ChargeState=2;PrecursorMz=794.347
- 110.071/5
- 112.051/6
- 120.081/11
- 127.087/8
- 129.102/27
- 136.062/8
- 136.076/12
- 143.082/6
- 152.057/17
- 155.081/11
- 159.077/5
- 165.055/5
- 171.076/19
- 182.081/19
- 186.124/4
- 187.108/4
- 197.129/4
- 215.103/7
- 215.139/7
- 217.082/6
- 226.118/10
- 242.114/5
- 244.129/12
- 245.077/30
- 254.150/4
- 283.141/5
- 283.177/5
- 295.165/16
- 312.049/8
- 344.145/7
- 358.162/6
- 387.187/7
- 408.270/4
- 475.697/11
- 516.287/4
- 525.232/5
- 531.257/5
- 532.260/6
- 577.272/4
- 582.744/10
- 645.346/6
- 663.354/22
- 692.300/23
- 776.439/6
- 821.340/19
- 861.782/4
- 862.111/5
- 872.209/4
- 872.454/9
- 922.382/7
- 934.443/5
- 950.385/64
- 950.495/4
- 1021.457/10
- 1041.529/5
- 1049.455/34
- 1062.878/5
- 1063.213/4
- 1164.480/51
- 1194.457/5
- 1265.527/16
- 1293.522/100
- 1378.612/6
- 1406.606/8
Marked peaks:
182.081	y(1) +Y
295.165	y(2) +L
577.272	b(5)
692.300	b(6) +D
821.340	b(7) +E
950.385	b(8) +E
475.697	b(8)^2+
1049.455	b(9) +V
525.232	b(9)^2+
1164.480	b(10) +D
582.744	b(10)^2+
1293.522	b(11) +E
1406.606	b(12) +L
1021.457	a(9)
1265.527	a(11)
1378.612	a(12)
187.108	internal VD-28
215.103	internal VD
217.082	internal TD
245.077	internal DE
344.145	internal EVD
358.162	internal EEV
120.081	immonium F
136.076	immonium Y
Assignment: GDRFTDEEVDELY (0.99)
Calculated mass: 1586.6736 Da
Neutral mass: 1586.679 Da
Residues whose order the peaks leave open: G1-T5

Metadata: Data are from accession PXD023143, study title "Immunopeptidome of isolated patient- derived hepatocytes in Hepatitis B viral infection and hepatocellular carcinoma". The sample analysed here came from Homo sapiens. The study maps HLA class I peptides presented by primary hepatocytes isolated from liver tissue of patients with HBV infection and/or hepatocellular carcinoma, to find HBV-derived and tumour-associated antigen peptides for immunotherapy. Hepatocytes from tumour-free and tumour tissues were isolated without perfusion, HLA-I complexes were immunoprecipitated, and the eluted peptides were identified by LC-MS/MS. The sample: extract: HLA-I bound peptides (immunoprecipitation). The peptides went into the measurement without being digested by a protease. How were the spectra acquired? On Orbitrap Fusion Lumos, using HCD.